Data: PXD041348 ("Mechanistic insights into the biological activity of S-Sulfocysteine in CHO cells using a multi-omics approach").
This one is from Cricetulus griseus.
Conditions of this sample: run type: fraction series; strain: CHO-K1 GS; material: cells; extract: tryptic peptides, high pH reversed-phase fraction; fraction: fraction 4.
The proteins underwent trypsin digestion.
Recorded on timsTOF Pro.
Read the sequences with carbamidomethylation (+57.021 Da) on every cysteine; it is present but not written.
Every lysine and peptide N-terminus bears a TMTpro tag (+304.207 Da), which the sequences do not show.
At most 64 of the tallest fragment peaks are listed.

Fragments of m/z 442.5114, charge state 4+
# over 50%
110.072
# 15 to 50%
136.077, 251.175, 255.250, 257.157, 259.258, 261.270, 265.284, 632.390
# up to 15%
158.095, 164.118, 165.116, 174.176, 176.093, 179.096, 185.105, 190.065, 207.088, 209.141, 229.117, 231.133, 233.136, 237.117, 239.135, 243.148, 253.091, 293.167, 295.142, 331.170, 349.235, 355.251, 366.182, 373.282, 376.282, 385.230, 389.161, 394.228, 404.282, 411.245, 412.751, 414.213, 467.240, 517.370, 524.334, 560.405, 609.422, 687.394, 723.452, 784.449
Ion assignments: [(110.072, "imm H"), (136.077, "imm Y"), (158.095, "y1-NH3"), (229.117, "internal-LD"), (253.091, "internal-DH"), (257.157, "y2-NH3"), (376.282, "a1"), (385.230, "b4²⁺"), (404.282, "b1"), (411.245, "y3"), (414.213, "internal-YLH"), (517.370, "b2"), (524.334, "y4"), (632.390, "b3"), (687.394, "y5"), (784.449, "y6")]
Putative IDs:
1) VLDHTIPYLHVR, 99%
Modified residues: only the fixed ones; Calculated mass: 1766.0164 Da; Precursor error: +0.1 ppm; Intensity explained: 48%; Backbone bonds with an ion: 8 of 11; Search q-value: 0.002; Source protein: Isovaleryl-CoA dehydrogenase, mitochondrial (Ivd, A0A9J7G720); Protein positions: 327-338